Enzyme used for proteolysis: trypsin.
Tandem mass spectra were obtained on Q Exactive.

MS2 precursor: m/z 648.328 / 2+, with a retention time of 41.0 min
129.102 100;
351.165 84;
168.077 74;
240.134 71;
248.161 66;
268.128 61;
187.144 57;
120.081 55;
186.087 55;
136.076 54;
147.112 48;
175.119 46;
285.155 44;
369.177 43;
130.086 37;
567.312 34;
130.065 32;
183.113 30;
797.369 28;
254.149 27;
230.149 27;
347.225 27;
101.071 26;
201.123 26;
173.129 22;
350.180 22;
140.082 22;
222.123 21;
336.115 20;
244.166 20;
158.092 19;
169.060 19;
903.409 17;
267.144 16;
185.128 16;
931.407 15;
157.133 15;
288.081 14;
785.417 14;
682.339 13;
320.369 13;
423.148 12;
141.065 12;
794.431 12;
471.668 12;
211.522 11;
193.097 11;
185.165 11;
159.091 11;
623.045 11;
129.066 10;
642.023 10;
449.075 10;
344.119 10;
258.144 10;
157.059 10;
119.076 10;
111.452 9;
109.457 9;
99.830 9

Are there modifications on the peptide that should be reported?
Modifications to report: none.

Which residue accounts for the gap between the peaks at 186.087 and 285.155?
A gap of 99.068 fits valine (V), residue mass 99.068.

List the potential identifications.
QGVTLDDGYVTK
Match probability: 0.99

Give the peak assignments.
101.071 is a1, 129.102 is y1-H2O, 130.086 is y1-NH3, 136.076 is Y immonium, 147.112 is y1, 158.092 is a2, 168.077 is b2-H2O, 169.060 is b2-NH3, 173.129 is int(VT-CO), 183.113 is int(VT-H2O), 186.087 is b2, 201.123 is int(VT), 230.149 is y2-H2O, 240.134 is int(GVT-H2O), 248.161 is y2, 258.144 is int(GVT), 267.144 is b3-H2O, 268.128 is b3-NH3, 285.155 is b3, 288.081 is int(DDG), 336.115 is int(DGY), 347.225 is y3, 369.177 is b4-NH3, 567.312 is y5, 682.339 is y6, 797.369 is y7, 931.407 is b9-H2O

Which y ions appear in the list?
y1, y2, y3, y5, y6 and y7.

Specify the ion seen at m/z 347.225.
That's y3 at m/z 347.225, in other words the last 3 residues (VTK), charge 1+.

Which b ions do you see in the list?
b2 and b3.